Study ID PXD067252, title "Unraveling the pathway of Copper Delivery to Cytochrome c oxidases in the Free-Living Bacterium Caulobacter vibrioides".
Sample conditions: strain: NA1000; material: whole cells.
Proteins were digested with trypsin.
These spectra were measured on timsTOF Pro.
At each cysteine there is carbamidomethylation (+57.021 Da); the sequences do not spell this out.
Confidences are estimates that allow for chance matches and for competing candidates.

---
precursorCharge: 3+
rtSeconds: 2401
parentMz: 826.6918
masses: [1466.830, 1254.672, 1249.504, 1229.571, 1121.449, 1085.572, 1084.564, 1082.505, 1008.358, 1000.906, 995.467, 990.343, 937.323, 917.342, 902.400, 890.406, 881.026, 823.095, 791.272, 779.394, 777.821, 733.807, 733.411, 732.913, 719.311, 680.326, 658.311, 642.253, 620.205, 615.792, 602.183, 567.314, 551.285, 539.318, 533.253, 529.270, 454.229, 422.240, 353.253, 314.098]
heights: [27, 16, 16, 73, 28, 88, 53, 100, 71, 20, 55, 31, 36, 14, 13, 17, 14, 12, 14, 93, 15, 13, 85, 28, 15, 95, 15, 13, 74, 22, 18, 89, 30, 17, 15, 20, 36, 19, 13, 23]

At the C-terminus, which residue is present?
K = lysine.

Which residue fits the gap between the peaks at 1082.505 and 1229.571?
The step is 147.066; phenylalanine (F) has residue mass 147.068 and matches it.

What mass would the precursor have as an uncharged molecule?
It is 2477.054 Da, since (m/z − 1.00728) × 3 gives that value.

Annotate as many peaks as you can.
| m/z | ion |
|---|---|
| 314.098 | b3-H2O |
| 422.240 | y3 |
| 551.285 | y4 |
| 602.183 | b6-H2O |
| 620.205 | b6 |
| 680.326 | y5 |
| 779.394 | y6 |
| 937.323 | b9 |
| 990.343 | b10-H2O |
| 995.467 | y8 |
| 1008.358 | b10 |
| 1082.505 | y9 |
| 1121.449 | b11 |
| 1229.571 | y10 |
| 1249.504 | b12 |

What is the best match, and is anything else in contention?
DDTAGCTSEALQFSSEVEEFQK - 0.99
Likely also present: DAPIGLPGLSEPETVR (2+), giving b5 454.229, b6 567.314, y10 1084.564, y12 1254.672